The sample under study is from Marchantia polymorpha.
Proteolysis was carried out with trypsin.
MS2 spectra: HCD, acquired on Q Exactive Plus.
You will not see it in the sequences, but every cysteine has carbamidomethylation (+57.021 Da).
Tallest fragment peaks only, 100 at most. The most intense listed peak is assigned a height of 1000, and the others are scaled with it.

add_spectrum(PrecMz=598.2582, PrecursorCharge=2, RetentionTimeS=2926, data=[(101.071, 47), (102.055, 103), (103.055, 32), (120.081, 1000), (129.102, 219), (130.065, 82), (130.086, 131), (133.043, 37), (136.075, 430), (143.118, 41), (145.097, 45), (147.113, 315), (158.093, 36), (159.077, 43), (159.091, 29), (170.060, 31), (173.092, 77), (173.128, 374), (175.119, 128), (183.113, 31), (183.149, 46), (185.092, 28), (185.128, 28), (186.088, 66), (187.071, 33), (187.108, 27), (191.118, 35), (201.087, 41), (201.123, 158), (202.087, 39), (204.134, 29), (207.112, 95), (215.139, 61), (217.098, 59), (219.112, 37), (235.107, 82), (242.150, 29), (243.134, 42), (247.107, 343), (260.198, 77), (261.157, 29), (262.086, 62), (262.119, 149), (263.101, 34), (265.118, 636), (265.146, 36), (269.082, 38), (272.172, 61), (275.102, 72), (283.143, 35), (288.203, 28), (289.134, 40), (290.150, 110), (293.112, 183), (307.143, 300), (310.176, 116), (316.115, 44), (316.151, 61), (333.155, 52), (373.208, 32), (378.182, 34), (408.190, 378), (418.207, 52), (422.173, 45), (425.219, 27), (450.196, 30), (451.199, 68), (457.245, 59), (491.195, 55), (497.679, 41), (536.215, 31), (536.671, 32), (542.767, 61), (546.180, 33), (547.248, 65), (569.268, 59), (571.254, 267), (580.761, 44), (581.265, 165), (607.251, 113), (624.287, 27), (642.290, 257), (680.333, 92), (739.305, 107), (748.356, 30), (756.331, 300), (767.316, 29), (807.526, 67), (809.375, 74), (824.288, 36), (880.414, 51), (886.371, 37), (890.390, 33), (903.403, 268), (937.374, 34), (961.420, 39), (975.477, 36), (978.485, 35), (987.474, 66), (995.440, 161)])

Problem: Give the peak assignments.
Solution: 102.06 is a1; 120.08 is immonium F; 129.10 is y1-H2O; 130.09 is y1-NH3; 133.04 is immonium C(cam); 136.08 is immonium Y; 147.11 is y1; 158.09 is internal NA-CO; 186.09 is internal NA; 207.11 is internal AY-CO; 235.11 is internal AY; 262.09 is internal TC; 262.12 is internal FN; 265.12 is a2; 275.10 is b2-H2O; 289.13 is y2-H2O; 293.11 is b2; 307.14 is y2; 333.16 is internal FNA; 408.19 is y3; 422.17 is b3-H2O; 450.20 is internal NAYT; 536.22 is b4-H2O; 571.25 is y4; 607.25 is b5-H2O; 642.29 is y5; 739.31 is y6-NH3; 756.33 is y6; 886.37 is y7-NH3; 903.40 is y7

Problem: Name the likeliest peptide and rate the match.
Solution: EYFNAYTCK (confidence 0.99)